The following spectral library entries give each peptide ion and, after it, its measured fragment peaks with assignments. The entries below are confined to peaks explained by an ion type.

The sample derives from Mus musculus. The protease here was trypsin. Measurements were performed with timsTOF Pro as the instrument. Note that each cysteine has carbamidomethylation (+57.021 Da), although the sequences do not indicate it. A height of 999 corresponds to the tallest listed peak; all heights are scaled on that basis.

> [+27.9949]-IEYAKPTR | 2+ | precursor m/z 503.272
271.130 123 b2
356.190 100 y3-NH3
373.220 551 y3
406.197 56 a3
424.227 55 y7-NH3++
432.733 84 y7++
434.194 147 b3
484.290 47 y4-NH3
501.313 430 y4
505.232 80 b4
572.351 990 y5
735.413 999 y6
846.444 73 y7-H2O
864.452 67 y7
How sure: 85%